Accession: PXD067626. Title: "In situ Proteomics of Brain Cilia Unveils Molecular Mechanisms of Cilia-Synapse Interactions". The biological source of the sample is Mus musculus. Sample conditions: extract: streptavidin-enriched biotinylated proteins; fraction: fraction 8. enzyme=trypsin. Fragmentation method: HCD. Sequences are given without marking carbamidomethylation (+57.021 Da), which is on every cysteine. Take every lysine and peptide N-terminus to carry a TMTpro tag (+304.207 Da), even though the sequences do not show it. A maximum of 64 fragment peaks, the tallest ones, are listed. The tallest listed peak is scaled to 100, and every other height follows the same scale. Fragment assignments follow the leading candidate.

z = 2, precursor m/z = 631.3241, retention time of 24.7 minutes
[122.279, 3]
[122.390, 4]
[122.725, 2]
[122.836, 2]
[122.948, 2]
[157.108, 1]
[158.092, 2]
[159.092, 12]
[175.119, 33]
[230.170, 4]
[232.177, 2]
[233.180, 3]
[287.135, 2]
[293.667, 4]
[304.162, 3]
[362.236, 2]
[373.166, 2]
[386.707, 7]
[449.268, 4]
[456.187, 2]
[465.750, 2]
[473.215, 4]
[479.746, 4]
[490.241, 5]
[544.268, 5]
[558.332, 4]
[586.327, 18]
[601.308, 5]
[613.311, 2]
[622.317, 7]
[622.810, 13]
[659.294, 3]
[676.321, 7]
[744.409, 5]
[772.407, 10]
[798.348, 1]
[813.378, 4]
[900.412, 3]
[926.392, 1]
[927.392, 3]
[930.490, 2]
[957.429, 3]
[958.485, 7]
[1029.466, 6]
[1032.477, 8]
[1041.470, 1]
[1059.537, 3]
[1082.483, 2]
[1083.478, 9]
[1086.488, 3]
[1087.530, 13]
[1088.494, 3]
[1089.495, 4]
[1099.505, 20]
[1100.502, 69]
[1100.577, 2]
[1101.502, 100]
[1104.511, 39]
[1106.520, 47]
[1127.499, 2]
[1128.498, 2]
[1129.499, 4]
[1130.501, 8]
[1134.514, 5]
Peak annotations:
  157.108 y1-H2O
  158.092 y1-NH3
  159.092 immonium W
  175.119 y1
  287.135 y2-NH3
  304.162 y2
  362.236 b1
  386.707 b4²⁺
  449.268 b2
  473.215 y3-NH3
  479.746 b5²⁺
  490.241 y3
  544.268 b6²⁺
  558.332 a3
  586.327 b3
  622.317 precursor-H2O²⁺
  622.810 precursor-NH3²⁺
  659.294 y4-NH3
  676.321 y4
  744.409 a4
  772.407 b4
  813.378 y5
  900.412 y6
  930.490 a5
  958.485 b5
  1059.537 a6
  1087.530 b6
Hits:
#1 GSHWWER (99%)
PTMs: only the fixed ones
Precursor error: +1.0 ppm
Matched intensity: 33%
Cleavages seen: 6 of 6
Source protein: Very-long-chain (3R)-3-hydroxyacyl-CoA dehydratase 3 (Hacd3, Q8K2C9)
Protein positions: 86-92
Species: Mus musculus
Observed mass: 1260.634 Da
Order taken from the database: none